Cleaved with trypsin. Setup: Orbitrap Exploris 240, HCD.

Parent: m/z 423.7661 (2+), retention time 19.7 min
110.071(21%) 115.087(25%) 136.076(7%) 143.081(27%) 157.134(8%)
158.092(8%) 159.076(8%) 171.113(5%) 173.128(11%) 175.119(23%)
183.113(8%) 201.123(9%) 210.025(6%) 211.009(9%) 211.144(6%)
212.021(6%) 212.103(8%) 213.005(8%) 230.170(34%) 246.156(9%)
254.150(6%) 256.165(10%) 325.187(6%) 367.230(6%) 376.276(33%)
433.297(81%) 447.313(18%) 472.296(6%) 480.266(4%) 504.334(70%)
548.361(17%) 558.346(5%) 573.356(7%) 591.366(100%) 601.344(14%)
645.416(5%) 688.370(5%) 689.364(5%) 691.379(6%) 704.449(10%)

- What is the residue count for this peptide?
  The peptide is 7 residues long.

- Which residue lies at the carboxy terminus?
  The residue is lysine (K).

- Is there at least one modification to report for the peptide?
  The answer is yes: a TMT 6/10/11-plex tag on K7.

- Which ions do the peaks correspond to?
  y1 +K[+229.1629] = 376.276, y2 +G = 433.297, y3 +A = 504.334, y4 +S = 591.366, y5 +L = 704.449, b2 +AA = 143.081, b3 +L = 256.165, y4-H2O = 573.356, b4-H2O = 325.187, a2 = 115.087, internal SA = 159.076, internal LS-CO = 173.128, internal LS-H2O = 183.113, internal LS = 201.123, tag ion = 230.170

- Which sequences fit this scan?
  AALSAGK[+229.1629], probability 0.98

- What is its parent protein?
  3-ketoacyl-CoA thiolase, mitochondrial (Acaa2, Q8BWT1), residues 39 to 45; number of other genes with the same peptide: 1.

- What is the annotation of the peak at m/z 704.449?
  The signal at m/z 704.449 corresponds to y5, namely the last 5 residues (LSAGK), charge 1+.

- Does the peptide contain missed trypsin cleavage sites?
  There are none.